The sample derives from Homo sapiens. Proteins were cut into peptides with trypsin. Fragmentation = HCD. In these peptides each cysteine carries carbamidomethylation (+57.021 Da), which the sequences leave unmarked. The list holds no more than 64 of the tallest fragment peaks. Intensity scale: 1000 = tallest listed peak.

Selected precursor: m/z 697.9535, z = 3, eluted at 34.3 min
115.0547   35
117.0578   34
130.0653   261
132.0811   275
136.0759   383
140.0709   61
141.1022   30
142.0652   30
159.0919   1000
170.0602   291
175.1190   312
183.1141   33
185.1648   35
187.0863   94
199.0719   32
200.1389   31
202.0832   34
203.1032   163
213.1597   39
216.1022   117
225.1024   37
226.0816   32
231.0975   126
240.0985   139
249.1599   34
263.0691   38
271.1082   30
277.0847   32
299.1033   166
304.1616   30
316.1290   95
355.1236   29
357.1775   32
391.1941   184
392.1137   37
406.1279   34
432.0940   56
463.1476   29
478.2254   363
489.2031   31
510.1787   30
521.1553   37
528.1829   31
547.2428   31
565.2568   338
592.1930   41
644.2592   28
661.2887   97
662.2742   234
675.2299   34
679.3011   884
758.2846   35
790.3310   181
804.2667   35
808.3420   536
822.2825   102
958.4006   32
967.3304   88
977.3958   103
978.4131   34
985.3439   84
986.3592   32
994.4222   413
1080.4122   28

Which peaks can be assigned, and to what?
immonium W 159.0919
y6 679.3011
y7 808.3420
y8 994.4222
immonium Y 136.0759
y4 478.2254
y5 565.2568
y1 175.1190
y6-NH3 662.2742
y3 391.1941
y7-H2O 790.3310
a2 203.1032
b2 231.0975
y8-NH3 977.3958
b7 822.2825
y6-H2O 661.2887
int WE 316.1290
b8-H2O 967.3304
b8 985.3439
int DM(ox) 263.0691
int DM(ox)E 392.1137
int DM(ox)EE 521.1553
b7-CH4SO 758.2846
b7-H2O 804.2667
int M(ox)EE 406.1279
int NS 202.0832
b6-H2O 675.2299
int M(ox)E 277.0847
y5-H2O 547.2428
y8-NH3²⁺ 489.2031
y2 304.1616
int EADM(ox) 463.1476
b9-H2O 1080.4122

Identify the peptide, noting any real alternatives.
#1 TEADM(ox)EEYIWENSSSER: firm, 99%